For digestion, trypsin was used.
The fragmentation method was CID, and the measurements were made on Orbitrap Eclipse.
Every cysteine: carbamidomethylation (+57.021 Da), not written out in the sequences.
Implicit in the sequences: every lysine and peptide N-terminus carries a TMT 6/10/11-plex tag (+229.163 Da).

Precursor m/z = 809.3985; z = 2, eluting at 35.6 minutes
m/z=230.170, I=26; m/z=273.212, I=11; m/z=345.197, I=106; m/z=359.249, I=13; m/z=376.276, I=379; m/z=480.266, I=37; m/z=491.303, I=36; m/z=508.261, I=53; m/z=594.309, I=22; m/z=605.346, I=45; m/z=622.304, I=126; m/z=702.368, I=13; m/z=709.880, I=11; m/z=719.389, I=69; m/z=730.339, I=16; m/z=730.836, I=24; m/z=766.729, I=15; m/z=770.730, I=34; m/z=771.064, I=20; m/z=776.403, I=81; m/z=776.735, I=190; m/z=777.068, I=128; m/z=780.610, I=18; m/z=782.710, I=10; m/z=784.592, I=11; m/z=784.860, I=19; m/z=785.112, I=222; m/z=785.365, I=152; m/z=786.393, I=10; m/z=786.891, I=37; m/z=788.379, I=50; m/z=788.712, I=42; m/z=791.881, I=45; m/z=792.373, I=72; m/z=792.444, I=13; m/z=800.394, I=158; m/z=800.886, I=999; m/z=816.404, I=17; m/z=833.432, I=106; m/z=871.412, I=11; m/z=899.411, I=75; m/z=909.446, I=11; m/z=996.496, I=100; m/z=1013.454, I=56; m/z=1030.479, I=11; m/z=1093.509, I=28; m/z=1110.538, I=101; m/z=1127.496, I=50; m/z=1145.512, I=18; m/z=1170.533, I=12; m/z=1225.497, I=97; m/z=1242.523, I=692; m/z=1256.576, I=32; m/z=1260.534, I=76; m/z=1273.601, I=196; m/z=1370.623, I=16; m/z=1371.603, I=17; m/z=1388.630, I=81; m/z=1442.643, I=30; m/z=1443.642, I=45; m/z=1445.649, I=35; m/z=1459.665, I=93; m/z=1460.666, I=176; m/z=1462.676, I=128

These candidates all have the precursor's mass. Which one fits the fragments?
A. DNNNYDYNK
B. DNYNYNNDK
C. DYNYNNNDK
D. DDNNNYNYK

Best fit: C

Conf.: 99%
What each peak is: y1 +K = 376.28, y2 +D = 491.30, y3 +N = 605.35, y4 +N = 719.39, y5 +N = 833.43, y6 +Y = 996.50, y7 +N = 1110.54, y8 +Y = 1273.60, b1 +D = 345.20, b2 +Y = 508.26, b3 +N = 622.30, b4 +Y = 785.37, b5 +N = 899.41, b6 +N = 1013.45, b7 +N = 1127.50, b8 +D = 1242.52, y1-NH3 = 359.25, y4-NH3 = 702.37, y5-NH3 = 816.40, y7-NH3 = 1093.51, y8-NH3 = 1256.58, b8-NH3 = 1225.50, a2 = 480.27, a3 = 594.31, a5 = 871.41, prec-H2O++ = 800.39, prec-NH3++ = 800.89, tag ion = 230.17